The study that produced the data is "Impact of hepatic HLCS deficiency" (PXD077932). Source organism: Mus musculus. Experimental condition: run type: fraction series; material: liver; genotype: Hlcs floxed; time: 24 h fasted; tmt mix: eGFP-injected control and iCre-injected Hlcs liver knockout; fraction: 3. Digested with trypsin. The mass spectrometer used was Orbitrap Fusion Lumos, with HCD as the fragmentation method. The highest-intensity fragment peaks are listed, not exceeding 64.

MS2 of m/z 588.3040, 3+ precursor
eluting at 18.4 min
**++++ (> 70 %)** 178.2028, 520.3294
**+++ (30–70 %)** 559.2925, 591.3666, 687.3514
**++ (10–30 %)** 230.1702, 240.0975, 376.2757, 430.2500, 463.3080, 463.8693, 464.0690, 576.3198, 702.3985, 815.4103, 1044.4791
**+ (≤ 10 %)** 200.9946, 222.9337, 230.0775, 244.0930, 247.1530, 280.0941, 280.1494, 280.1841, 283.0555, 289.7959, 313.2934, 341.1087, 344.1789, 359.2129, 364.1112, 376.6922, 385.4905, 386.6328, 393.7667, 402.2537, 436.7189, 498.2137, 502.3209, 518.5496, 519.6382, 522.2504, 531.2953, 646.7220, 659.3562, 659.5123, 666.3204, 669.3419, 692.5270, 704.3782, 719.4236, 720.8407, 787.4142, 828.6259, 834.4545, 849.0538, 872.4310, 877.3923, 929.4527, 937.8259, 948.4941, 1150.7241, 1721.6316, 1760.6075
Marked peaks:
* 376.2757 = y1 +K[+229.1629]
* 463.3080 = y2 +S
* 520.3294 = y3 +G
* 591.3666 = y4 +A
* 719.4236 = y5 +Q
* 834.4545 = y6 +D
* 948.4941 = y8 +GG
* 359.2129 = b1 +[+229.1629]-E
* 430.2500 = b2 +A
* 559.2925 = b3 +E
* 687.3514 = b4 +Q
* 815.4103 = b5 +Q
* 872.4310 = b6 +G
* 929.4527 = b7 +G
* 1044.4791 = b8 +D
* 502.3209 = y3-H2O
* 702.3985 = y5-NH3
* 669.3419 = b4-H2O
* 402.2537 = a2
* 531.2953 = a3
* 659.3562 = a4
* 787.4142 = a5
* 230.0775 = internal GGD
* 244.0930 = internal DQ
* 230.1702 = whole tag
Sequences that fit:
1. [+229.1629]-EAEQQGGDQAGSK[+229.1629] - confident
Matched intensity: 60% | Cleavages seen: 12 of 12 | From protein: Solute carrier family 38 member 10 (Slc38a10, Q5I012) | Species: Mus musculus